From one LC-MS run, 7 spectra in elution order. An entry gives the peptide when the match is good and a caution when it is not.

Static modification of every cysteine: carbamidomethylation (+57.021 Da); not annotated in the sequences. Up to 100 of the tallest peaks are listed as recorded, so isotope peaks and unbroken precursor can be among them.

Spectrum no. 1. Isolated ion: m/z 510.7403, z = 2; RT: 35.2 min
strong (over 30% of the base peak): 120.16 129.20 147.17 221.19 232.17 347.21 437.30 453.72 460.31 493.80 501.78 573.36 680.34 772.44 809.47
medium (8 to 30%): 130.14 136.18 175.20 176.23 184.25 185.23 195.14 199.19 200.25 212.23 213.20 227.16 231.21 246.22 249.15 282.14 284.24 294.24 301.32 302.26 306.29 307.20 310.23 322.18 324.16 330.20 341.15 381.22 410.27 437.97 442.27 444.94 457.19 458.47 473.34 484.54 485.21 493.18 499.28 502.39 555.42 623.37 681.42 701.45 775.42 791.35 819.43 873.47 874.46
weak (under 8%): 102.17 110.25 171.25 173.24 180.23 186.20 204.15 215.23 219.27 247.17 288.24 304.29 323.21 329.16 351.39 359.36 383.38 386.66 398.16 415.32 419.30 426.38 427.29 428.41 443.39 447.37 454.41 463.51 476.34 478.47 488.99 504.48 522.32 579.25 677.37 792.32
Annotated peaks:
* 136.18 = imm. Y
* 175.20 = y1
* 184.25 = a2
* 195.14 = b2-17
* 212.23 = b2
* 215.23 = y2-17
* 232.17 = y2
* 324.16 = b3-17
* 329.16 = y3-18
* 330.20 = y3-17
* 341.15 = b3
* 347.21 = y3
* 381.22 = b4-17
* 398.16 = b4
* 453.72 = y8^2
* 460.31 = y4
* 501.78 = parent-18^2
* 623.37 = y5
* 680.34 = y6
* 681.42 = y6+i
* 809.47 = y7
Match: NPEGYIN(deam)GR (confident)
PTMs: deamidation on N7; Protein: dihydrofolate reductase (SPN3US_0058, G5DEF1); Protein positions: 59-67; Residues the ladder does not order: none

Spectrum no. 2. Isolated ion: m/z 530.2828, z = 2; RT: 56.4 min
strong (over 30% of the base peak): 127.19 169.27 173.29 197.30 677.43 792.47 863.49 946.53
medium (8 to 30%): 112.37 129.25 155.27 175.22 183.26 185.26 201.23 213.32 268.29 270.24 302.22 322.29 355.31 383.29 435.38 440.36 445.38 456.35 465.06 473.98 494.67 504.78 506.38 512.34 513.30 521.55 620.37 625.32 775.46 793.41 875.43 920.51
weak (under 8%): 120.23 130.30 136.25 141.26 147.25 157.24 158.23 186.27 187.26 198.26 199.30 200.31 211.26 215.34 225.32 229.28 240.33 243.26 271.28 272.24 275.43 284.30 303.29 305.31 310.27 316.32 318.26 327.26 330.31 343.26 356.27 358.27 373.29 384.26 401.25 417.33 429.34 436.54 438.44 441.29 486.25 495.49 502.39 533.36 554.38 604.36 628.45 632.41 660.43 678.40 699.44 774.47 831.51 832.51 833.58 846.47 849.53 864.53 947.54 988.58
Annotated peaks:
* 120.23 = imm. F
* 157.24 = y1-18
* 169.27 = a2
* 175.22 = y1
* 197.30 = b2
* 240.33 = a3
* 268.29 = b3
* 305.31 = y2-17
* 322.29 = y2
* 355.31 = a4
* 383.29 = b4
* 384.26 = b4+i
* 417.33 = y3-18
* 435.38 = y3
* 436.54 = y3+i
* 440.36 = b5
* 506.38 = y4
* 521.55 = parent-18^2
* 554.38 = b6
* 620.37 = y5
* 625.32 = b7
* 660.43 = y6-17
* 677.43 = y6
* 678.40 = y6+i
* 774.47 = y7-18
* 775.46 = y7-17
* 792.47 = y7
* 793.41 = y7+i
* 846.47 = y8-17
* 863.49 = y8
* 864.53 = y8+i
* 920.51 = y9
Match: (+26)-LGADGNALFR (probable)
PTMs: an acetaldehyde adduct on the N-terminus; Residues the ladder does not order: none

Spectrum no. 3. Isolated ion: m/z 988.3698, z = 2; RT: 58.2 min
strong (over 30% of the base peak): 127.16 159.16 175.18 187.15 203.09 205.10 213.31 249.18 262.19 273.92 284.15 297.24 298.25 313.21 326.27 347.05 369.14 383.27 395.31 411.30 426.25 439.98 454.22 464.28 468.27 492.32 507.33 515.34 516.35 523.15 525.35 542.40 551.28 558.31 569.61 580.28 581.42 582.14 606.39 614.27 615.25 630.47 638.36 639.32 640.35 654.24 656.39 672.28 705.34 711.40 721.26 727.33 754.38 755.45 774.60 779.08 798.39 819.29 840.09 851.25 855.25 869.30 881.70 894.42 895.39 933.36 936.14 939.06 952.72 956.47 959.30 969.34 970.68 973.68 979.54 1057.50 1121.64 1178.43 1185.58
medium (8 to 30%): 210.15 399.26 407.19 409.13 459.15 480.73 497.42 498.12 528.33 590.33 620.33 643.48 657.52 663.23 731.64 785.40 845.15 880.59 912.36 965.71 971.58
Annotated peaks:
* 175.18 = a2
* 203.09 = b2
* 297.24 = y2
* 411.30 = y4
* 656.39 = b7
* 727.33 = b8
* 798.39 = b9
* 819.29 = y8
* 855.25 = b10
* 912.36 = b11
* 933.36 = y10
* 979.54 = parent-18^2
* 1178.43 = y13
Match: SDAPDLGAAGGMGGMGGM(diox)GGM(ox)M (possible); SDAPDLGAAGGM(ox)GGM(diox)GGMGGMM (unlikely); SDAPDLGAAGGMGGM(diox)GGMGGM(ox)M (unlikely); SDAPDLGAAGGMGGM(diox)GGMGGMM(ox) (unlikely)
The fragments leave the site open.

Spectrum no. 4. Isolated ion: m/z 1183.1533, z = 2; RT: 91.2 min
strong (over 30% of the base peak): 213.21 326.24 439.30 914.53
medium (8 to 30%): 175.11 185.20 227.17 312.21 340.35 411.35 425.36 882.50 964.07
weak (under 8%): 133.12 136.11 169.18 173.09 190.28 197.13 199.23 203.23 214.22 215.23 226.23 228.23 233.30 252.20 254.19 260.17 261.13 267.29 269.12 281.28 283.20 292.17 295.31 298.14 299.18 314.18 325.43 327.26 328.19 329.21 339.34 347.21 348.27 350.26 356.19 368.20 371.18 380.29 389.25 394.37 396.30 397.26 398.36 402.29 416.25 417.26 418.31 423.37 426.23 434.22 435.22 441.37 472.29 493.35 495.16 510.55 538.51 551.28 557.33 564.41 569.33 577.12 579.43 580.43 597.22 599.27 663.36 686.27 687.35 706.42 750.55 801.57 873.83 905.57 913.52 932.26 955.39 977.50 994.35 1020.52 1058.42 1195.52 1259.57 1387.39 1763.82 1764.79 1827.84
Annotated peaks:
* 175.11 = y1
* 185.20 = a2
* 213.21 = b2
* 326.24 = b3
* 411.35 = a4
* 435.22 = y3
* 439.30 = b4
* 538.51 = b5
* 564.41 = y4
* 663.36 = y5
* 914.53 = y14^2
* 964.07 = y15^2
* 977.50 = y7-17
* 994.35 = y7
* 1020.52 = y16^2
* 1259.57 = y9
* 1827.84 = y14
Match: VLIIVPETLQHQW(diox)LVEM(ox)LR (probable)
PTMs: dioxidation on W13 and oxidation on M17; Residues the ladder does not order: V1-L2, P6-Q10, H11-Q12, W13-L14, M17-L18

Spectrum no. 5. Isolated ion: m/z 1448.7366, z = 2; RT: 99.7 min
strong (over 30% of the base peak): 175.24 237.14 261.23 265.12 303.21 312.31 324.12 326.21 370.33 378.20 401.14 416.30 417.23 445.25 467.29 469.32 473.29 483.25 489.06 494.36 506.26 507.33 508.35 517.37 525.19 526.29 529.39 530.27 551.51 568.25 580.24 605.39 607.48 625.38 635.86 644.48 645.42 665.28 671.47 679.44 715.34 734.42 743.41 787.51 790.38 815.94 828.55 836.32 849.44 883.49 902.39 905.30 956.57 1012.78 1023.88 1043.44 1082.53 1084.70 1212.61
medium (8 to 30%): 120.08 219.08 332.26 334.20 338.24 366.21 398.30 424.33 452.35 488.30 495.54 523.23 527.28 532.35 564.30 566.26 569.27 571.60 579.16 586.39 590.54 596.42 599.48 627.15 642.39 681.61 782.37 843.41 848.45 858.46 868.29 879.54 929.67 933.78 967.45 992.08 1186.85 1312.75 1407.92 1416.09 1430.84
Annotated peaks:
* 120.08 = imm. F
* 175.24 = y1
* 237.14 = a2
* 265.12 = b2
* 303.21 = y2
* 378.20 = b3
* 398.30 = y3-18
* 416.30 = y3
* 507.33 = b4-18
* 525.19 = b4
* 526.29 = b4+i
* 529.39 = y4
* 530.27 = y4+i
* 596.42 = b5
* 644.48 = y5
* 645.42 = y5+i
* 715.34 = y6
* 743.41 = b6
* 782.37 = b7-18
* 828.55 = y7
* 929.67 = b8
* 933.78 = y16^2
* 956.57 = y8
* 1084.70 = y9
* 1212.61 = y10
Match: TYIM(ox)AFGETPLTDVQQQQLADLLQR at M+1 (confident)
PTMs: oxidation on M4; Residues the ladder does not order: T1-Y2, G7-E8, P10-Q15

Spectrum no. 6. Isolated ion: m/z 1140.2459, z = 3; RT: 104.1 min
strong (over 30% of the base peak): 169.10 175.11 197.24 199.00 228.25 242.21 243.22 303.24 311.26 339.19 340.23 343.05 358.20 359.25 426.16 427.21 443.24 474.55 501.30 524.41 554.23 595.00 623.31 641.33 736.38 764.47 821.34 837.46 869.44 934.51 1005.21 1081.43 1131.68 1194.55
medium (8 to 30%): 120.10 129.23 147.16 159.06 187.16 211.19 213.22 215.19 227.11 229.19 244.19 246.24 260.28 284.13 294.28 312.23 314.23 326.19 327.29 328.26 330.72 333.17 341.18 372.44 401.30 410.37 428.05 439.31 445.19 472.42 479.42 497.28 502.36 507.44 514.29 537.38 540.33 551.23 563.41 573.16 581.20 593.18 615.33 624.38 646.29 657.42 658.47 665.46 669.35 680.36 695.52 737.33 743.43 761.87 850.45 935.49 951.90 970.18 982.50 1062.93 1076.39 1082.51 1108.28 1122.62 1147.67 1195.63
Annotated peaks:
* 129.23 = y1-18
* 147.16 = y1
* 169.10 = a2
* 197.24 = b2
* 242.21 = y2-18
* 260.28 = y2
* 311.26 = b3
* 359.25 = y3
* 426.16 = b4
* 474.55 = y4
* 554.23 = b5
* 641.33 = b6
* 646.29 = y6
* 869.44 = b8
* 970.18 = y18^2
* 982.50 = b9
* 1062.93 = y20^2
* 1081.43 = b10
* 1082.51 = b10+i
Match: (+26)-VANDQSIDLVVDANTVAYNSSDVKDITADVLK (probable)
PTMs: an acetaldehyde adduct on the N-terminus; Residues the ladder does not order: V1-A2, I7-D8, V11-D12, A13-N14, T15-I26, T27-A28

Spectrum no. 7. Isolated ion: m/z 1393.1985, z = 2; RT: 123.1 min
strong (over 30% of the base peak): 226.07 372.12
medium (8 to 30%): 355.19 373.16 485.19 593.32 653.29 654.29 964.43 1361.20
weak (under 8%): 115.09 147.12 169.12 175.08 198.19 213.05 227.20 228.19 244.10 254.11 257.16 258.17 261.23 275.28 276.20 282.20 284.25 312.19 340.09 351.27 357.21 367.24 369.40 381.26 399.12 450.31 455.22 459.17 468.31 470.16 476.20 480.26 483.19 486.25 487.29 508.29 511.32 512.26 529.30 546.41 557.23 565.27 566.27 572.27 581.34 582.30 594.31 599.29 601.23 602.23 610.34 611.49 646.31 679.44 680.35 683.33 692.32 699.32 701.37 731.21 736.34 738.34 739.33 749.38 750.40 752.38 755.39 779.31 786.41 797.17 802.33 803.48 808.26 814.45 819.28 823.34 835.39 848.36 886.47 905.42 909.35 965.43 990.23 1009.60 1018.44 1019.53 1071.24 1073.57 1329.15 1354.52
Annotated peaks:
* 147.12 = y1
* 340.09 = b3-18
* 355.19 = y3-17
* 372.12 = y3
* 373.16 = y3+i
* 459.17 = a4
* 485.19 = y4
* 486.25 = y4+i
* 602.23 = b5
* 653.29 = y6
* 654.29 = y6+i
* 731.21 = b6-18
* 749.38 = b6
* 750.40 = b6+i
* 752.38 = y7
* 848.36 = b7
* 905.42 = b8
* 964.43 = y9
* 965.43 = y9+i
* 1018.44 = b9
* 1019.53 = b9+i
Match: M(ox)PLEDFVGLFGMPALSVPDVPALPQQ at M+1 (likely); M(ox)PLEDFVGLFGMPALSVPDVPALPQQ(deam) (unlikely)

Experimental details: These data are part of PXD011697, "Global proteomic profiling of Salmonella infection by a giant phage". Source organism: Salmonella phage SPN3US. Sample conditions: material: cells; medium: M9CA medium with glucose. The peptides result from digestion with trypsin. The data come from Orbitrap Fusion Lumos. Fragment masses are of low resolution, good to about 0.5 m/z.